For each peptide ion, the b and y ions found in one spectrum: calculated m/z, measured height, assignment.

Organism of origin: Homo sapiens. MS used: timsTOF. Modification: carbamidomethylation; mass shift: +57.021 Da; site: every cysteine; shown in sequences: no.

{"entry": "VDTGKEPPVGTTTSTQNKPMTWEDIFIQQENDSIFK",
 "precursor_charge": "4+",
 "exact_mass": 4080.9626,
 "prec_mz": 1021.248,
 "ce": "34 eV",
 "mass_to_charge": [494.297, 554.767, 609.324, 611.309, 723.367, 800.397, 852.410, 956.460, 980.468, 1035.512, 1108.527, 1221.611],
 "intensity": [431, 1000, 371, 639, 352, 743, 287, 515, 317, 510, 391, 223],
 "annotation": ["y4", "y9^2+", "y5", "y10^2+", "y6", "b16^2+", "y7", "y15^2+", "y8", "b20^2+", "y9", "y10"]}

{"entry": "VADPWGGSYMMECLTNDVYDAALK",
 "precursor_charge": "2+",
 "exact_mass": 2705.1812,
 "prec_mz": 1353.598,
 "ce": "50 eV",
 "mass_to_charge": [260.197, 517.298, 569.272, 626.293, 680.361, 683.315, 779.430, 933.410, 1109.547, 1195.491, 1324.534],
 "intensity": [704, 398, 288, 636, 652, 534, 669, 441, 542, 525, 1000],
 "annotation": ["y2", "y5", "b5", "b6", "y6", "b7", "y7", "b9", "y10", "b11", "b12"]}

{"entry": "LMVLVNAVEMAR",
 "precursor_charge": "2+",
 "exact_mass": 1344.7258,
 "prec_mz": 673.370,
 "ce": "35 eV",
 "mass_to_charge": [245.132, 246.156, 344.200, 377.197, 457.284, 506.239, 556.353, 605.308, 670.396, 676.345, 741.433, 790.388, 840.501, 889.456, 969.544, 1002.540, 1100.584, 1101.609, 1232.649],
 "intensity": [249, 106, 370, 111, 189, 209, 90, 350, 62, 211, 94, 1000, 58, 365, 53, 450, 53, 224, 59],
 "annotation": ["b2", "y2", "b3", "y3", "b4", "y4", "b5", "y5", "b6", "y6", "b7", "y7", "b8", "y8", "b9", "y9", "b10", "y10", "y11"]}

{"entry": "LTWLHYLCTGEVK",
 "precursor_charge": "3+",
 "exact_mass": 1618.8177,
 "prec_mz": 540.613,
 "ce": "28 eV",
 "mass_to_charge": [432.245, 553.769, 753.874, 806.408, 814.425, 969.471, 1219.614],
 "intensity": [538, 871, 568, 235, 220, 1000, 599],
 "annotation": ["y4", "y9^2+", "y12^2+", "y7", "b6", "y8", "y10"]}

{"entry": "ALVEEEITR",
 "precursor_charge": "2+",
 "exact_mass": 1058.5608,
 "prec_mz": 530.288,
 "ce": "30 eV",
 "mass_to_charge": [276.167, 284.197, 389.251, 518.293, 542.282, 647.336, 776.378, 875.447, 885.456, 988.531],
 "intensity": [238, 174, 183, 164, 250, 1000, 612, 360, 200, 214],
 "annotation": ["y2", "b3", "y3", "y4", "b5", "y5", "y6", "y7", "b8", "y8"]}

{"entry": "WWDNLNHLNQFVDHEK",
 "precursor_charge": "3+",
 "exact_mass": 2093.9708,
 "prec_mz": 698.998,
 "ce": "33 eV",
 "mass_to_charge": [276.155, 373.166, 413.214, 488.193, 508.743, 528.241, 540.257, 565.285, 597.278, 602.236, 627.310, 633.815, 661.307, 690.836, 715.320, 734.841, 747.378, 774.378, 804.400, 861.913, 902.437, 954.953, 966.422, 974.940, 1016.480, 1129.564, 1193.549, 1266.623, 1321.607, 1468.676],
 "intensity": [330, 440, 1000, 574, 459, 521, 569, 167, 421, 292, 335, 579, 569, 660, 177, 488, 670, 469, 493, 962, 306, 971, 780, 455, 771, 278, 220, 234, 416, 234],
 "annotation": ["y2", "b2", "y3", "b3", "y8^2+", "y4", "b8^2+", "y9^2+", "b9^2+", "b4", "y5", "y10^2+", "b10^2+", "y11^2+", "b5", "b11^2+", "y12^2+", "y6", "y13^2+", "y14^2+", "y7", "y15^2+", "b7", "b15^2+", "y8", "y9", "b9", "y10", "b10", "b11"]}

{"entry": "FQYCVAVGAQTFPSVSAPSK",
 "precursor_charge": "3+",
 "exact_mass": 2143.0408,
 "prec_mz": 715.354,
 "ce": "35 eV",
 "mass_to_charge": [276.134, 439.198, 610.320, 675.367, 698.297, 772.420, 773.417, 868.402, 925.424, 996.461, 1148.595, 1276.653],
 "intensity": [121, 262, 1000, 476, 650, 612, 384, 262, 160, 277, 252, 311],
 "annotation": ["b2", "b3", "y12^2+", "y7", "b5", "y8", "y16^2+", "b7", "b8", "b9", "y11", "y13"]}

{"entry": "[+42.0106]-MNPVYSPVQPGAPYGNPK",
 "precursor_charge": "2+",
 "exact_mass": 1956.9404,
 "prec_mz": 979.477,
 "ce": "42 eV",
 "mass_to_charge": [288.101, 385.154, 415.230, 484.222, 647.286, 675.346, 734.318, 746.383, 900.457, 930.439, 1028.516, 1212.572, 1224.637, 1311.669],
 "intensity": [979, 531, 615, 927, 615, 781, 677, 1000, 698, 896, 229, 396, 646, 385],
 "annotation": ["b2", "b3", "y4", "b4", "b5", "y6", "b6", "y7", "y9", "b8", "y10", "b11", "y12", "y13"]}

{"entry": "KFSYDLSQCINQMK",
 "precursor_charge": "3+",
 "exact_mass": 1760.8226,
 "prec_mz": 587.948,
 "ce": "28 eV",
 "mass_to_charge": [278.153, 397.188, 406.212, 421.208, 461.218, 520.255, 526.266, 561.276, 565.253, 633.339, 641.293, 754.377, 793.370, 841.409, 921.428, 969.468, 1008.460, 1129.498],
 "intensity": [802, 477, 178, 1000, 462, 254, 594, 614, 680, 416, 655, 660, 467, 167, 183, 767, 198, 274],
 "annotation": ["y2", "y6^2+", "y3", "b7^2+", "y7^2+", "y4", "b4", "y9^2+", "b9^2+", "y5", "b5", "b6", "y6", "b7", "y7", "b8", "y8", "b9"]}

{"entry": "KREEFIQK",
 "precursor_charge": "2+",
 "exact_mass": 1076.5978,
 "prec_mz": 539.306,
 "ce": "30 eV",
 "mass_to_charge": [275.171, 388.255, 414.246, 535.324, 543.289, 664.366, 690.357, 793.409, 803.441, 931.500, 949.510],
 "intensity": [818, 207, 504, 413, 347, 645, 843, 810, 620, 380, 1000],
 "annotation": ["y2", "y3", "b3", "y4", "b4", "y5", "b5", "y6", "b6", "b7", "y7"]}

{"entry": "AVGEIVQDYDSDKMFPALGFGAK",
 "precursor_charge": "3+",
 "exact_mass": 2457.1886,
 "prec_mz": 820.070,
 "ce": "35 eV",
 "mass_to_charge": [357.177, 380.721, 454.255, 470.261, 479.261, 569.329, 641.337, 684.853, 697.388, 710.833, 760.435, 776.353, 812.415, 823.898, 849.888, 881.411, 907.504, 945.441, 994.975, 1051.517, 1116.038, 1144.549, 1177.537, 1281.666],
 "intensity": [663, 589, 1000, 784, 511, 516, 479, 610, 179, 958, 705, 474, 579, 132, 532, 495, 447, 316, 784, 342, 384, 253, 263, 384],
 "annotation": ["b4", "y8^2+", "y9^2+", "b5", "y5", "b6", "y12^2+", "y13^2+", "b7", "b13^2+", "y8", "b14^2+", "b8", "y15^2+", "b15^2+", "y16^2+", "y9", "y17^2+", "y18^2+", "y19^2+", "y20^2+", "y21^2+", "b11", "y12"]}

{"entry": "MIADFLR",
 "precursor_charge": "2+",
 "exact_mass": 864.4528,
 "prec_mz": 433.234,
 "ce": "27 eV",
 "mass_to_charge": [245.132, 288.203, 431.196, 435.271, 550.298, 621.336, 734.420],
 "intensity": [207, 102, 168, 371, 162, 1000, 179],
 "annotation": ["b2", "y2", "b4", "y3", "y4", "y5", "y6"]}

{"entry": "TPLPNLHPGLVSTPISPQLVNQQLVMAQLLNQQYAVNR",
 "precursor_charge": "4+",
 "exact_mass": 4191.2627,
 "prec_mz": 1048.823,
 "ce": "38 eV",
 "mass_to_charge": [289.162, 388.230, 459.267, 609.833, 613.848, 622.331, 636.372, 664.372, 709.381, 750.389, 812.956, 861.483, 878.448, 925.512, 982.054, 992.491, 1031.588, 1066.057, 1105.575, 1115.592, 1152.639, 1218.659, 1226.689, 1273.210, 1284.689, 1322.745, 1327.737, 1424.790, 1487.813, 1537.874, 1600.897],
 "intensity": [570, 606, 358, 939, 1000, 558, 648, 867, 606, 448, 673, 594, 224, 630, 455, 455, 303, 558, 206, 467, 315, 182, 570, 667, 467, 697, 309, 321, 309, 188, 376],
 "annotation": ["y2", "y3", "y4", "y10^2+", "b12^2+", "y5", "b6", "b13^2+", "y12^2+", "y6", "b16^2+", "b17^2+", "y7", "b18^2+", "b19^2+", "y8", "b20^2+", "y18^2+", "y9", "y19^2+", "b22^2+", "y10", "b12", "b24^2+", "y22^2+", "b25^2+", "b13", "b14", "b28^2+", "b15", "b30^2+"]}

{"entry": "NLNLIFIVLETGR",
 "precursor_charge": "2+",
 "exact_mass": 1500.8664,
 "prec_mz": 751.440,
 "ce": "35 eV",
 "mass_to_charge": [228.134, 333.188, 342.177, 455.261, 462.231, 568.345, 575.315, 674.383, 715.414, 787.467, 828.498, 927.566, 934.536, 1047.620, 1160.704, 1169.693, 1274.747],
 "intensity": [421, 266, 429, 820, 953, 786, 288, 515, 459, 301, 343, 399, 1000, 275, 331, 219, 266],
 "annotation": ["b2", "y3", "b3", "b4", "y4", "b5", "y5", "y6", "b6", "y7", "b7", "b8", "y8", "y9", "y10", "b10", "y11"]}